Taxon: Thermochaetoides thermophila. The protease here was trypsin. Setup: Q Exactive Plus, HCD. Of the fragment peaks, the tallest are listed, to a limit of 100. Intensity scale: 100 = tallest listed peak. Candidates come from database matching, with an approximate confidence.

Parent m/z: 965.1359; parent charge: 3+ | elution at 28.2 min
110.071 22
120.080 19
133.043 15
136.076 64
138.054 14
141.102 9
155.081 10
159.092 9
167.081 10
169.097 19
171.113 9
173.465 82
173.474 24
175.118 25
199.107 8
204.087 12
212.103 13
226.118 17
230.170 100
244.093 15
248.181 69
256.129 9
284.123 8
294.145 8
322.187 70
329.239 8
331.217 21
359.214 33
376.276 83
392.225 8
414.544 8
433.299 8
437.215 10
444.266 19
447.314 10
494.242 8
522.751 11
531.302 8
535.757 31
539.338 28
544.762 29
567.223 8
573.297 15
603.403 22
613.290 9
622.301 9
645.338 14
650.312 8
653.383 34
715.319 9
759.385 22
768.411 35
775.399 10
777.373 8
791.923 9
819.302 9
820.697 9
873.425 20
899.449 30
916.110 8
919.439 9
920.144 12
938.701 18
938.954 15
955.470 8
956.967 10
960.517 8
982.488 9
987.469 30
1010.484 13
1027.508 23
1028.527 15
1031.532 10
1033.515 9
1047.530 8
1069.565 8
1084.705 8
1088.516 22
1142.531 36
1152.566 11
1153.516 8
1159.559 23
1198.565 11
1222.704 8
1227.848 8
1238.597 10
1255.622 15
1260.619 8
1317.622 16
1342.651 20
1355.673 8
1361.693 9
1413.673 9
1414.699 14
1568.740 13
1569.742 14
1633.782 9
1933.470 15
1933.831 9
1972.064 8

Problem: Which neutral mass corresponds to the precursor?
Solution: 2892.386 Da, which is the difference m/z − 1.00728 multiplied by 3.

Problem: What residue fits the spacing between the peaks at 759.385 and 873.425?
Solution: The gap comes to 114.040. The residue that fits is asparagine (N), residue mass 114.043.

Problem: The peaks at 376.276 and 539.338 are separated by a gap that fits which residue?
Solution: That is a gap of 163.062, so it matches tyrosine (Y) (residue mass 163.063).

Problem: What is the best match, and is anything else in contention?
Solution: (tmt)-VDSNNNNTATGYASLDQMDNYK(tmt)
Probability: 0.90

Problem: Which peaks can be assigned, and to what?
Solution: y1 = 376.28 | y2 = 539.34 | y3 = 653.38 | y4 = 768.41 | y5 = 899.45 | y6 = 1027.51 | y7 = 1142.53 | y8 = 1255.62 | y9 = 1342.65 | y12 = 1633.78 | b1 = 329.24 | b2 = 444.27 | b3 = 531.30 | b4 = 645.34 | b5 = 759.39 | b6 = 873.43 | b7 = 987.47 | b8 = 1088.52 | b9 = 1159.56 | b11 = 1317.62 | y6-NH3 = 1010.48 | y8-NH3 = 1238.60 | immonium Y = 136.08 | intact tag = 230.17

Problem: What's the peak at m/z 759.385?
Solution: m/z 759.385 is labelled b5, which refers to the first 5 residues (VDSNN), charge 1+.

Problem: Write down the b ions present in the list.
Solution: b1, b2, b3, b4, b5, b6, b7, b8, b9 and b11.

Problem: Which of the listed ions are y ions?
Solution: y1, y2, y3, y4, y5, y6, y7, y8, y9 and y12.